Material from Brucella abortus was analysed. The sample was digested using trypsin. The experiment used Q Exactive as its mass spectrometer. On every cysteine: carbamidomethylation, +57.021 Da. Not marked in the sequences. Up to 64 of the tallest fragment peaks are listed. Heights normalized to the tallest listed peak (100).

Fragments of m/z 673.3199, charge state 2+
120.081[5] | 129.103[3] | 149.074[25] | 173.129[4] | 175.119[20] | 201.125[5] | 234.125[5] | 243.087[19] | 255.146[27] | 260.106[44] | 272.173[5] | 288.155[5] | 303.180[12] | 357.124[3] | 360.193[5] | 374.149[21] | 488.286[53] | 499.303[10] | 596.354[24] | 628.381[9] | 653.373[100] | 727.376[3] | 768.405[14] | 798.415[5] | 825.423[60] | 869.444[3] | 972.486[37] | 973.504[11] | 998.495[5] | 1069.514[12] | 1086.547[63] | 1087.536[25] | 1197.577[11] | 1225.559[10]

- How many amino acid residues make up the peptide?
  12 residues in total.

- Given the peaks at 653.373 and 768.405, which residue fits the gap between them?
  A gap of 115.032 fits aspartate (D), residue mass 115.027.

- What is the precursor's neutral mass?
  1344.625 Da, found by subtracting 1.00728 from the m/z and multiplying the difference by 2.

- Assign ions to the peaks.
  175.12 is y1 +R; 303.18 is y2 +Q; 499.30 is y4 +PV; 596.35 is y5 +P; 653.37 is y6 +G; 768.41 is y7 +D; 825.42 is y8 +G; 972.49 is y9 +F; 1086.55 is y10 +N; 260.11 is b2 +MQ; 374.15 is b3 +N; 1069.51 is y10-NH3; 1197.58 is y11-NH3; 357.12 is b3-NH3; 120.08 is immonium F

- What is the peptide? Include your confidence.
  {"MQNFGDGPPVQR": "high, 99%"}

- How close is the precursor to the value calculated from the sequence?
  The calculated m/z comes out at 673.3195, for an error of +0.6 ppm.

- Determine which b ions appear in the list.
  b2 and b3.